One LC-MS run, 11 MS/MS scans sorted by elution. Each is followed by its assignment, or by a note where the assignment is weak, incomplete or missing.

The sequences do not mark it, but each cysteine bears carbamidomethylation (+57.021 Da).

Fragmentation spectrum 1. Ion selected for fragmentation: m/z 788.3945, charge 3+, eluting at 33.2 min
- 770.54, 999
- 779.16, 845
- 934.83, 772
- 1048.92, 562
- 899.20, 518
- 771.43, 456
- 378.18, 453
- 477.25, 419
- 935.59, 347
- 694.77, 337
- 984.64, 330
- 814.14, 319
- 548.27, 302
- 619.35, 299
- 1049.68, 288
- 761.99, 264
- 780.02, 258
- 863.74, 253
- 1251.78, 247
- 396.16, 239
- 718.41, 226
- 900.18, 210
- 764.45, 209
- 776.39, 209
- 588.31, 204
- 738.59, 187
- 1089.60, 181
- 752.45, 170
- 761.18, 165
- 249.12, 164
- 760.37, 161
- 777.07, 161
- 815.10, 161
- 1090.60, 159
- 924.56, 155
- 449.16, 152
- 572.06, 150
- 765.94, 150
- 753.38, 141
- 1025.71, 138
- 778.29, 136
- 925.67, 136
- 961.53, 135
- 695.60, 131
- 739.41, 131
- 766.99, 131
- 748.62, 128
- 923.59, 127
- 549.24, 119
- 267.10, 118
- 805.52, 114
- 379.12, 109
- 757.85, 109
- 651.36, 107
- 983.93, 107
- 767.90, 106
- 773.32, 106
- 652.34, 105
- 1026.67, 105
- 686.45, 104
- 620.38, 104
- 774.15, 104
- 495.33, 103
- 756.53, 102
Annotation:
773.32  y6
961.53  y8
1089.60  y10
764.45  y14²⁺
814.14  y15²⁺
863.74  y16²⁺
899.20  y17²⁺
934.83  y18²⁺
983.93  y19²⁺
1048.92  y20²⁺
267.10  b2
396.16  b3
495.33  b4
249.12  b2-H2O
378.18  b3-H2O
477.25  b4-H2O
548.27  b5-H2O
718.41  b7-H2O
619.35  b6-H2O or b18³⁺
379.12  b3-H2O+i
549.24  b5-H2O+i
1090.60  y10+i
Top candidate: EHEVAAVVSTHIGAGMQHTIM[Oxidation]K isolated at M+1
Confidence: 0.60
Close rivals: EHEVAAVVSTHIGAGM[Oxidation]QHTIMK isolated at M+1 (confidence 0.30)
These differ only in where the modification sits.

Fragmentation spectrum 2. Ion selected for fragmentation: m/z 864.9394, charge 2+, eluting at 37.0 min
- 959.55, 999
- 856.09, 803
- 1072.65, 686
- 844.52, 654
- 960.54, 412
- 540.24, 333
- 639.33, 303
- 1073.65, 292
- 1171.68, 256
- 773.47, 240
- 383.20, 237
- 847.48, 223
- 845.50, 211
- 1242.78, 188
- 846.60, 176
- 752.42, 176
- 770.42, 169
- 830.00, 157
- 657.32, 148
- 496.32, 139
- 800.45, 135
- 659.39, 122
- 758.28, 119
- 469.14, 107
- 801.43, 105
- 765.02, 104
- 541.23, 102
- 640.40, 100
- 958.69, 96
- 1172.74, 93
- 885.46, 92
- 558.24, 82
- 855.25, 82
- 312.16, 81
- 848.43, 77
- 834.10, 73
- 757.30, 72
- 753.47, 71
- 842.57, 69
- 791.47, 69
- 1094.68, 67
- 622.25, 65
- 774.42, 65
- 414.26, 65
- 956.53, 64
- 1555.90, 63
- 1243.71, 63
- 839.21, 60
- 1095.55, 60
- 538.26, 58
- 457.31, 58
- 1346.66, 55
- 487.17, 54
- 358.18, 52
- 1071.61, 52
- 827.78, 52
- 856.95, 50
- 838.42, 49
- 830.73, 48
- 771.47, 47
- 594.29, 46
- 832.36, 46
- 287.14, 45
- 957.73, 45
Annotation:
312.16  y2
383.20  y3
496.32  y4
659.39  y5
773.47  y6
844.52  y7
959.55  y8
1072.65  y9
1171.68  y10
1242.78  y11
765.02  y14²⁺
800.45  y15²⁺
487.17  b5
558.24  b6
657.32  b7
770.42  b8
885.46  b9
956.53  b10
1346.66  b13
791.47  y15-H2O²⁺
469.14  b5-H2O
540.24  b6-H2O
639.33  b7-H2O
752.42  b8-H2O
856.09  precursor-H2O²⁺
771.47  b8+i
774.42  y6+i
845.50  y7+i
960.54  y8+i
1073.65  y9+i
1172.74  y10+i
1243.71  y11+i
Top candidate: EATGQAVLN[Deamidated]ANYIAHR
Confidence: 0.95
Molecular formula: C74H117N23O25
Order not shown by the fragments: T3-Q5, H15-R16

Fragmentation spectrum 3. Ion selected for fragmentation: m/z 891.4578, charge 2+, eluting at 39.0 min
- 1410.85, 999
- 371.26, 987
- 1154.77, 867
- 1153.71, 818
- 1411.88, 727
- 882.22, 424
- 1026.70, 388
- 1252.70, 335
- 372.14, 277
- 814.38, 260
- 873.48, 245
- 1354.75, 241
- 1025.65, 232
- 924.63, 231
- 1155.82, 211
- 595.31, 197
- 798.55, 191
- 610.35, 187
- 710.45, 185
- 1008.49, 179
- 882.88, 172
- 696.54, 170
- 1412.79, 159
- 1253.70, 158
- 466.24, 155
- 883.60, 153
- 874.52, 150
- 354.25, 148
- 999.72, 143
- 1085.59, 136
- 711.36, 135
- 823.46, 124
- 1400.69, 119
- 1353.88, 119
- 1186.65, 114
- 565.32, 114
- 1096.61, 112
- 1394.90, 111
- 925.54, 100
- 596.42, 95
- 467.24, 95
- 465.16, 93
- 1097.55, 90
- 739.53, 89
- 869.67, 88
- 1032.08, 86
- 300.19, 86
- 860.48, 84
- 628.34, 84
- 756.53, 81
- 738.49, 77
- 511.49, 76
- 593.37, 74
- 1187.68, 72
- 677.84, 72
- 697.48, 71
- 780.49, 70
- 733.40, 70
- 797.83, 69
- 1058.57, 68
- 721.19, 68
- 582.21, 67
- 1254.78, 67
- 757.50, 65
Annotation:
466.24  y3
595.31  y4
710.45  y5
823.46  y6
924.63  y7
1025.65  y8
1096.61  y9
1153.71  y10
1252.70  y11
1353.88  y12
300.19  b3
628.34  b6
756.53  b8
1186.65  b12
511.49  b5-H2O
610.35  b6-H2O
738.49  b8-H2O
739.53  b8-NH3
882.22  precursor-H2O²⁺
596.42  y4+i
925.54  y7+i
1097.55  y9+i
1187.68  b12+i
1253.70  y11+i
Top candidate: GELQTVGATTLDEYRK isolated at M+1
Confidence: 0.99
Molecular formula: C76H125N21O28
Order not shown by the fragments: G1-L3, Y14-K16

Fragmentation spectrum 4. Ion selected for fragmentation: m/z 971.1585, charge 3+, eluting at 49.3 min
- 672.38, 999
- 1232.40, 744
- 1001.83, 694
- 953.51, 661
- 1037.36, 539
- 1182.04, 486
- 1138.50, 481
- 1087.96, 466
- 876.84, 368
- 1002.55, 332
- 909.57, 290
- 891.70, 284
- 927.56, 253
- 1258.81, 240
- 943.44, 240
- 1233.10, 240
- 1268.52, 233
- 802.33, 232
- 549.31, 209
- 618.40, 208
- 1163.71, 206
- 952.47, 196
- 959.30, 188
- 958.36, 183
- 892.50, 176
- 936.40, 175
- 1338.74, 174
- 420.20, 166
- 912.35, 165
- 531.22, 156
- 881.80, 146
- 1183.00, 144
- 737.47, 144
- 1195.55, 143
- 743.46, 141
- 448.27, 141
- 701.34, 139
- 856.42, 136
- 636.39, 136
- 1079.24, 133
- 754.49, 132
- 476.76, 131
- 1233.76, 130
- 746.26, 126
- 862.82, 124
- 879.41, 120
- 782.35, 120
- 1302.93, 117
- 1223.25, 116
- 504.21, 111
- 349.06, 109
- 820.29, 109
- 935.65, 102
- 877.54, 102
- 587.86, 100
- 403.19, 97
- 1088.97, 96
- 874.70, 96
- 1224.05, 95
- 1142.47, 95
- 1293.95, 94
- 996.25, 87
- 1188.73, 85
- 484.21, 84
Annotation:
856.42  y8
953.51  y9
876.84  y17²⁺
1001.83  y19²⁺
1037.36  y20²⁺
1087.96  y21²⁺
1138.50  y22²⁺
1182.04  y23²⁺
1232.40  y24²⁺
1268.52  y25²⁺
448.27  b5
549.31  b6
636.39  b7
737.47  b8
909.57  b10
531.22  b6-H2O
618.40  b7-H2O
Top candidate: AYAAATSTTASYSQILDAATPGQAQ[Deamidated]KPAR
Confidence: 0.30
Close rivals: AYAAATSTTASYSQILDAATPGQ[Deamidated]AQKPAR (confidence 0.25); AYAAATSTTASYSQ[Deamidated]ILDAATPGQAQKPAR (confidence 0.25); AYAAATSTTASYSQILDAATPGQAQKPAR isolated at M+1 (confidence 0.05)
The extra dalton could be deamidation or an isotope peak.

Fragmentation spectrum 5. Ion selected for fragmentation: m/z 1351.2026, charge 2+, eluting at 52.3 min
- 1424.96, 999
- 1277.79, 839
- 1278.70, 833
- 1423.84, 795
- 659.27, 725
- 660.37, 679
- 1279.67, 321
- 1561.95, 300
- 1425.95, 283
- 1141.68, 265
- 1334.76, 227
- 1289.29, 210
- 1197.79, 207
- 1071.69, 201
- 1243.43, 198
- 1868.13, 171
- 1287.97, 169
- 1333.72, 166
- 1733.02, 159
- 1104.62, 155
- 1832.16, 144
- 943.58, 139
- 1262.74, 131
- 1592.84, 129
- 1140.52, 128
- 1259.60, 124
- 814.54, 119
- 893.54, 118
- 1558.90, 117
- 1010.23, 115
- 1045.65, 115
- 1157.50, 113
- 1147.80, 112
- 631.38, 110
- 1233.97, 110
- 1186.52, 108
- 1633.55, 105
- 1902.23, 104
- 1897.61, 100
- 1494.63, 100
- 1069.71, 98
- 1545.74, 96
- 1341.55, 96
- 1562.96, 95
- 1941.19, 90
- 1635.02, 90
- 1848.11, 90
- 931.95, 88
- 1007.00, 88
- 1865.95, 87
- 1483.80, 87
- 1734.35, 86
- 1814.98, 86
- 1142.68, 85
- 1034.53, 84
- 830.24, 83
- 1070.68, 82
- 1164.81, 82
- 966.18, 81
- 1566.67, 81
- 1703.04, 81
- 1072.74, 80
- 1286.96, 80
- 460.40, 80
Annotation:
460.40  y4
1197.79  y12
1423.84  y14
1733.02  y17
1832.16  y18
1286.96  y26²⁺
659.27  b7
1069.71  b11
1140.52  b12
1277.79  b13
1071.69  b22²⁺
1814.98  y18-NH3
1259.60  b13-H2O
631.38  a7
1070.68  b11+i
1278.70  b13+i
Top candidate: KGGDEGDPIVTAHPESPAAQAIVELAK isolated at M+1
Confidence: 0.90
Molecular formula: C117H190N32O41
Order not shown by the fragments: G2-D7, P8-I9, P14-E15, S16-I22, E24-K27

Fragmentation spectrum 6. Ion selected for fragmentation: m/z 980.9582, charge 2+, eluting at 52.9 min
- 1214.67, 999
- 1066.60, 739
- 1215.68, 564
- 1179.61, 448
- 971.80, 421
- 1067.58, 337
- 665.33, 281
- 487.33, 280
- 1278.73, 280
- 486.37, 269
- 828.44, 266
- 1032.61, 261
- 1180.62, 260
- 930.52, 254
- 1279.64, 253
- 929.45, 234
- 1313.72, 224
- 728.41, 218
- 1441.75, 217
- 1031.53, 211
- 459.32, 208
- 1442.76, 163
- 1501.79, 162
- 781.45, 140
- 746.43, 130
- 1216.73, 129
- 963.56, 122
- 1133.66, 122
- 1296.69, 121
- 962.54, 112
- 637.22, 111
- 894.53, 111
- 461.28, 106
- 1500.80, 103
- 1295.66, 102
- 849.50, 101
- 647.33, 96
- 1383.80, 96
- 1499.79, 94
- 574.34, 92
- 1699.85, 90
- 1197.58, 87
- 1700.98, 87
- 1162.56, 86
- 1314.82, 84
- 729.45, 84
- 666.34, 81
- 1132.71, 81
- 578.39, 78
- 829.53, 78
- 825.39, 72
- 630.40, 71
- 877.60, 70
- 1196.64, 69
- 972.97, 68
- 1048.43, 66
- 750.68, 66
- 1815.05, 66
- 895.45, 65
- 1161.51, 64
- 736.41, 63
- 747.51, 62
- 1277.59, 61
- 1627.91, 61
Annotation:
578.39  y5
828.44  y7
929.45  y8
1066.60  y9
1179.61  y10
1278.73  y11
1441.75  y12
1627.91  y13
781.45  b6
894.53  b7
1031.53  b8
1132.71  b9
1295.66  b10
1699.85  b14
647.33  y6-H2O
1048.43  y9-H2O
1161.51  y10-H2O
1162.56  y10-NH3
877.60  b7-NH3
1277.59  b10-H2O
665.33  y6 or b5-NH3
971.80  precursor-H2O²⁺
829.53  y7+i
895.45  b7+i
1067.58  y9+i
1180.62  y10+i
1279.64  y11+i
1442.76  y12+i
1700.98  b14+i
Top candidate: FGQWYVLHTYSGMENK isolated at M+1
Confidence: 0.99
Molecular formula: C91H126N22O25S
Order not shown by the fragments: F1-Q3, G12-E14, N15-K16

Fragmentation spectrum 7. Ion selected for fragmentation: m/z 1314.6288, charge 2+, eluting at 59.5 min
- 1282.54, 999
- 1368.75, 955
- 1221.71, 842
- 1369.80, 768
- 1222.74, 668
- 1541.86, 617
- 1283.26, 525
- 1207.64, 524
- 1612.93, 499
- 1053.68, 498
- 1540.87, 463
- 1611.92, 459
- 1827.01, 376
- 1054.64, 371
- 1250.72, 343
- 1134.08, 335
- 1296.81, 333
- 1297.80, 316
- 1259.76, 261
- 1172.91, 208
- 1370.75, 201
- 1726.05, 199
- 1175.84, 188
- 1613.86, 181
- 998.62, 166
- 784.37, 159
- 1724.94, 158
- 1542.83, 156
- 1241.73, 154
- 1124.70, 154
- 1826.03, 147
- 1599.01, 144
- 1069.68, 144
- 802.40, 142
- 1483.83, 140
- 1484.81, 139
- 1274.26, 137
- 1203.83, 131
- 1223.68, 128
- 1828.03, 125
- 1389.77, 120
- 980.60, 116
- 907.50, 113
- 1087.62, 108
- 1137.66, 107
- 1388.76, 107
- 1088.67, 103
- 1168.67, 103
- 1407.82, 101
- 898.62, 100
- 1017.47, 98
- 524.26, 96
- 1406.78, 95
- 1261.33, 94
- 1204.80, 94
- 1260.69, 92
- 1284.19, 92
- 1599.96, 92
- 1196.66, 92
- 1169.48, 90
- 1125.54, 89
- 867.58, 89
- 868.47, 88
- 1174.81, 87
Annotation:
1053.68  y8
1124.70  y9
1221.71  y10
1368.75  y11
1483.83  y12
1540.87  y13
1611.92  y14
1724.94  y15
1826.03  y16
802.40  b7
1087.62  b10
1259.76  b12
1406.78  b13
998.62  b9-H2O
1069.68  b10-H2O
1241.73  b12-H2O
1388.76  b13-H2O
1054.64  y8+i
1125.54  y9+i
1222.74  y10+i
1260.69  b12+i
1369.80  y11+i
1407.82  b13+i
1484.81  y12+i
1612.93  y14+i
1726.05  y15+i
Top candidate: VDM[Oxidation]PETLTLAGDFPAPTQEQWHK isolated at M+1
Confidence: 0.35
Close rivals: VDM[Oxidation]PETLTLAGDFPAPTQ[Deamidated]EQWHK (confidence 0.25); VDM[Oxidation]PETLTLAGDFPAPTQEQ[Deamidated]WHK (confidence 0.25)
The extra dalton could be deamidation or an isotope peak.

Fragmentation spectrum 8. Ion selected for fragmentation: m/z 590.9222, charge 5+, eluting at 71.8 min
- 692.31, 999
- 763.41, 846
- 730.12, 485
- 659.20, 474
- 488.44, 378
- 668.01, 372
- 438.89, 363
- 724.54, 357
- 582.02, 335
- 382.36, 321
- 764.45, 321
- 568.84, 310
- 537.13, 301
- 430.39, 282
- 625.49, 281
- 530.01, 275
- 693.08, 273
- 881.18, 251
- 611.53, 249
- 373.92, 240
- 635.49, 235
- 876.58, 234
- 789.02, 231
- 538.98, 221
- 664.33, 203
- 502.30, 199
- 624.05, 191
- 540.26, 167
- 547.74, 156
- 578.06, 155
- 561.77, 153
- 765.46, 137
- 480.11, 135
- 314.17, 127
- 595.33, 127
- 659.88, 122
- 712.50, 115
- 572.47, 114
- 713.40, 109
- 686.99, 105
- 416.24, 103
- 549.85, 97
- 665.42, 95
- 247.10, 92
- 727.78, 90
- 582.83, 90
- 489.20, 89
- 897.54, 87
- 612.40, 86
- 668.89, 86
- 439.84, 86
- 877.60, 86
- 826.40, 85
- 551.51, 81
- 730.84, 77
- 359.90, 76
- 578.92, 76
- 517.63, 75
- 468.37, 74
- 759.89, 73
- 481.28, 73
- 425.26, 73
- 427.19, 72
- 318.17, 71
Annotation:
611.53  y10²⁺
668.01  y11²⁺
724.54  y12²⁺
759.89  y13²⁺
568.84  y16³⁺
881.18  y17²⁺
659.20  y19³⁺
692.31  y20³⁺
730.12  y21³⁺
664.33  b6
763.41  b7
382.36  b7²⁺
876.58  b8
438.89  b8²⁺
488.44  b9²⁺
538.98  b10²⁺
595.33  b11²⁺
624.05  b12²⁺
665.42  b6+i
764.45  b7+i
877.60  b8+i
Top candidate: LHGIENVLVTLGGAGALLVTEHDAWHAR isolated at M+1
Confidence: 0.99
Molecular formula: C132H209N39O38
Order not shown by the fragments: L1-N6, G13-G15, V19-R28

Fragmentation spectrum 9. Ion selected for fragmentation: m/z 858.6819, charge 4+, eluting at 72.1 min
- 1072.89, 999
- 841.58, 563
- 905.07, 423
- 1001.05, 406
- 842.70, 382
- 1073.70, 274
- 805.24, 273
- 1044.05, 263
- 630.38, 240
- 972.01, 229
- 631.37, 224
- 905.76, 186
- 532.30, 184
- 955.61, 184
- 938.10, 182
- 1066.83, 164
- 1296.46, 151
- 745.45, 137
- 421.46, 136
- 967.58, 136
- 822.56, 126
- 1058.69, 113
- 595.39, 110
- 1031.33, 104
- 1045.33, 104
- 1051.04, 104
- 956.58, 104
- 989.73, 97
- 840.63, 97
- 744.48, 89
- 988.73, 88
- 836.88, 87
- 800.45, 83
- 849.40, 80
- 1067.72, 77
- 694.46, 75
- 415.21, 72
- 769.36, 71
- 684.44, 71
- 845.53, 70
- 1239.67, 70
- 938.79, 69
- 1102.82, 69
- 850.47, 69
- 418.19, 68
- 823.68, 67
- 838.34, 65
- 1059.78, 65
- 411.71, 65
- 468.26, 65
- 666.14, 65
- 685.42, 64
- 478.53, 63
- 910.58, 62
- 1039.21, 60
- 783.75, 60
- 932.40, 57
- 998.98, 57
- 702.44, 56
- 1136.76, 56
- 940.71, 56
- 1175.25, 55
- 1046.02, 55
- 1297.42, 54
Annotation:
532.30  y4
631.37  y5
744.48  y6
841.58  y7
421.46  y7²⁺
955.61  y8
822.56  y15²⁺
595.39  b6
694.46  b7
769.36  b16²⁺
988.73  b20²⁺
1045.33  b21²⁺
1102.82  b22²⁺
842.70  y7+i
956.58  y8+i
Top candidate: IVEPGVVDDMGGPASIHIGMLDGSQNPIVDEIR isolated at M+1
Confidence: 0.85
Molecular formula: C147H240N40O50S2
Order not shown by the fragments: I1-V6, D8-I16, H17-I18, G19-M20, G23-Q25, D30-R33

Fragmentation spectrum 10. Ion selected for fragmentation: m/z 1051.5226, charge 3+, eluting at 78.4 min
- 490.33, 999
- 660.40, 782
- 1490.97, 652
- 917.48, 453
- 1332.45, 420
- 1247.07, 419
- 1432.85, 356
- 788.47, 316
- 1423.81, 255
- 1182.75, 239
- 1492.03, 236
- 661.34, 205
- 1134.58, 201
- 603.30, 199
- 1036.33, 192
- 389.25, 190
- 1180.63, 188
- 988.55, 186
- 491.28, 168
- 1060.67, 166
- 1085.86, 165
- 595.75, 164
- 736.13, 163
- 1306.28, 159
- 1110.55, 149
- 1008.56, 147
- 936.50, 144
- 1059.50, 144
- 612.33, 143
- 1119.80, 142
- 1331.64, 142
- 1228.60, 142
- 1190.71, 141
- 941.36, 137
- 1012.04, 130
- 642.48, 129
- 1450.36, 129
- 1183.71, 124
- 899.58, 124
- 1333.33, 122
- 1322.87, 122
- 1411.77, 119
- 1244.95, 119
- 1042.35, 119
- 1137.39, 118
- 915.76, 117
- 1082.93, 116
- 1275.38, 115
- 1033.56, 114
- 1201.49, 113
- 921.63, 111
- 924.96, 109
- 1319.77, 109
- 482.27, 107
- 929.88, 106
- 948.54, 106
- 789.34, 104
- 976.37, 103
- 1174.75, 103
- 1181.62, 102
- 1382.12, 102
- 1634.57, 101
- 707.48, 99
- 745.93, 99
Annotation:
389.25  y3
490.33  y4
603.30  y5
660.40  y6
788.47  y7
917.48  y8
988.55  y9
1059.50  y10
1190.71  y11
1319.77  y12
1432.85  y13
976.37  b8
1033.56  b9
1180.63  b10
1182.75  b21²⁺
1247.07  b22²⁺
1275.38  b23²⁺
1331.64  b24²⁺
1382.12  b25²⁺
1322.87  b24-H2O²⁺
948.54  a8
491.28  y4+i
661.34  y6+i
789.34  y7+i
1181.62  b10+i
Top candidate: AFQLHDTYGFPIDLTLEMAAEQGLTVDR isolated at M+1
Confidence: 0.99
Molecular formula: C141H215N35O45S
Order not shown by the fragments: A1-Y8, P11-T15, V26-R28

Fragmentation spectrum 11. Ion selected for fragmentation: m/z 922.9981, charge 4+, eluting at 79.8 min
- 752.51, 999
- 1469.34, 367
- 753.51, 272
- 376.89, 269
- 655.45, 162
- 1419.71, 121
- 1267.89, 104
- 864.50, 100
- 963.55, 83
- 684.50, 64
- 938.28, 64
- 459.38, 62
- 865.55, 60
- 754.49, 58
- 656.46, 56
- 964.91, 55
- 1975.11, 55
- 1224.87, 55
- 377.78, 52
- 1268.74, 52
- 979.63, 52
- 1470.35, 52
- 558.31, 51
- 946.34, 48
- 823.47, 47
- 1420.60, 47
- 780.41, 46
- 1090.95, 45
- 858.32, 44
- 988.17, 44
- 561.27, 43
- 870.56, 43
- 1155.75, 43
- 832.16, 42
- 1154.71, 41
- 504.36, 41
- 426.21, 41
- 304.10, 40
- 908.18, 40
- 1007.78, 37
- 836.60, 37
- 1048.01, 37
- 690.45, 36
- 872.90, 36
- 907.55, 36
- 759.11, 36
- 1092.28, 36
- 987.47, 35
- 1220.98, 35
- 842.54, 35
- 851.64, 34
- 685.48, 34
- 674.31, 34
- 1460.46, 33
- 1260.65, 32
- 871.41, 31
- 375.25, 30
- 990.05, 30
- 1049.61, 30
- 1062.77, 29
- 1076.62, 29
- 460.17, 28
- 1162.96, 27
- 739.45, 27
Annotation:
459.38  y4
558.31  y5
655.45  y6
752.51  y7
376.89  y7²⁺
851.64  y8
1154.71  y11
908.18  y17²⁺
684.50  b7
870.56  b8
938.28  b16²⁺
1267.89  b22²⁺
1419.71  b25²⁺
1469.34  b26²⁺
1049.61  y10-H2O
842.54  a8
685.48  b7+i
753.51  y7+i
871.41  b8+i
Top candidate: VLTGISLWWFDQLSDIVPN[Deamidated]HLVSTDVPPVVQGR
Confidence: 0.50
Close rivals: VLTGISLWWFDQLSDIVPNHLVSTDVPPVVQGR isolated at M+1 (confidence 0.30); VLTGISLWWFDQ[Deamidated]LSDIVPNHLVSTDVPPVVQGR (confidence 0.05)
The extra dalton could be deamidation or an isotope peak.

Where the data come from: Source organism: Cutibacterium granulosum DSM 20700. Proteins were cut into peptides with trypsin. For these measurements the instrument was Orbitrap Fusion Lumos and fragmentation was done by CID. MS2 resolution: low (0.5 m/z tolerance).